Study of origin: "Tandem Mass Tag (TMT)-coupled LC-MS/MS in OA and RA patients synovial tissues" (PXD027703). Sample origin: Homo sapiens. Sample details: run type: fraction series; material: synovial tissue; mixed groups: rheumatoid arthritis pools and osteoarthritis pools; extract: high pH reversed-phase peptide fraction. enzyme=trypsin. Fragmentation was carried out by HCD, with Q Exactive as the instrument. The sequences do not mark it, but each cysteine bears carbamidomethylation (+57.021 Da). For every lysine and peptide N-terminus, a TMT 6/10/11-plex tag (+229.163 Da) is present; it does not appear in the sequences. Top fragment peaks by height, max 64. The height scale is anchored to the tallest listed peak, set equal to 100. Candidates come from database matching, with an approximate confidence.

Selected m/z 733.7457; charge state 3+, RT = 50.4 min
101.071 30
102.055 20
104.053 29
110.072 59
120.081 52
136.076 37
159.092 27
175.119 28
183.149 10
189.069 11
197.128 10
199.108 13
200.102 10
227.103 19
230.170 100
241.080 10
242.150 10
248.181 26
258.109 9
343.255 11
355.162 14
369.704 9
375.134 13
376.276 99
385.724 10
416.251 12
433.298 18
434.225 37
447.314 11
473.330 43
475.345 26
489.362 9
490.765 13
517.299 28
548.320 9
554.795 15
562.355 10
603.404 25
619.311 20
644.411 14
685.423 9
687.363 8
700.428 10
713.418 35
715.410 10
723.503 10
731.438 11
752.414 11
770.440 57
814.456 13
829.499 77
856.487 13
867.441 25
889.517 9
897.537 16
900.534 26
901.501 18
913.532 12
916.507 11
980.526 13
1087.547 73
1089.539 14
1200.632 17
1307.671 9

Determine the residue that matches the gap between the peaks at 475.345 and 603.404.
With a residue mass of 128.059, glutamine (Q) matches the gap of 128.059.

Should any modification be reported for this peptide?
Modifications to report: none.

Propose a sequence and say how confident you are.
WTPVGMADLVAPEQVK
Estimated probability: 99%

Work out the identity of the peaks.
101.07 imm(Q)
102.06 imm(E)
104.05 imm(M)
159.09 imm(W)
230.17 cleaved tag
355.16 int(PEQ)
375.13 int(GMAD)
376.28 y_1+
416.25 b_1+
475.35 y_2+
517.30 b_2+
603.40 y_3+
685.42 a_4+
713.42 b_4+
770.44 b_5+
829.50 y_5+
900.53 y_6+
1087.55 b_8+
1200.63 b_9+